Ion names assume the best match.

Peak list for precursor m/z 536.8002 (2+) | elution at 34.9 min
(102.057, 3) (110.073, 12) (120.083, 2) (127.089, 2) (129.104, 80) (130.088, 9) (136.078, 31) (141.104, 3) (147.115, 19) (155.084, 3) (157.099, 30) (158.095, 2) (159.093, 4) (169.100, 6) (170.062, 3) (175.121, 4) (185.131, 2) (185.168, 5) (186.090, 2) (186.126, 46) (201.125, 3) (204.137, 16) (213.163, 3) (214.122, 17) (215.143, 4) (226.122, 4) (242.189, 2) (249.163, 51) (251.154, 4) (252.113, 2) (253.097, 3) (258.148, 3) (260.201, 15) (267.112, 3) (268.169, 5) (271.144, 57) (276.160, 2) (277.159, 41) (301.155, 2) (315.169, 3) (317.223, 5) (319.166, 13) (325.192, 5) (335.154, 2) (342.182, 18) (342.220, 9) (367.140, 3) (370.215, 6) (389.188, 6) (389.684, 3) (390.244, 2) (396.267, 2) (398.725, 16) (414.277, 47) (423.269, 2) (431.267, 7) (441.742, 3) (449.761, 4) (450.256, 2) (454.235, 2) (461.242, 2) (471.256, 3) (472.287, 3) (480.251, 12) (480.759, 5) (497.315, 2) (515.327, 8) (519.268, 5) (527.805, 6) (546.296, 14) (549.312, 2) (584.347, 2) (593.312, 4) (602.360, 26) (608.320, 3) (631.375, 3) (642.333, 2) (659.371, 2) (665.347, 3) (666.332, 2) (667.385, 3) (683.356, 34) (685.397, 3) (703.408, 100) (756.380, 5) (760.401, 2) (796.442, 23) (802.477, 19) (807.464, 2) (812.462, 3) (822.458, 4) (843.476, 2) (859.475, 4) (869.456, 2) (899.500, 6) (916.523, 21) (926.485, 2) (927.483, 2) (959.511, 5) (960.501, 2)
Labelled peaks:
129.104,y1-H2O
249.163,a2
186.126,y2-H2O
277.159,b2
683.356,y6
136.078,Imm-Y
796.442,y7
147.115,y1
342.182,y6^2
398.725,y7^2
204.137,y2
546.296,y5
110.073,Imm-H
130.088,y1-NH3
431.267,y4
959.511,y8
756.380,b6
317.223,y3
665.347,y6-H2O
471.256,y8-H2O^2
367.140,internal HDN
927.483,b8 M+1
642.333,b5
390.244,b3
666.332,y6-NH3
926.485,b8
869.456,b7
Rank 1: LYIHDNLGK
How sure: 99%
Other possibilities: none close
PTMs: none; Elemental formula: C49H77N13O14; Calculated mass: 1071.5713 Da; Matched intensity: 44%; Cleavages seen: 8 of 8; Measured neutral mass: 1071.586 Da; Order taken from the database: none
Apparently also in the isolation window: GVNVTSTPGIK (2+), giving b2 157.099, y2 260.201, b3 271.144, b4 370.215, y4 414.277, y5 515.327, y6 602.360, y7 703.408, y8 802.477, y9 916.523

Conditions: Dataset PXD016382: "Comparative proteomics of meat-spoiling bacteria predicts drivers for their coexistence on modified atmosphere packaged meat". Sample details: material: bacterial cells; medium: meat simulation medium; time: exponential growth phase. The digestion used trypsin. The instrument was Q Exactive HF-X, and the fragmentation method was HCD.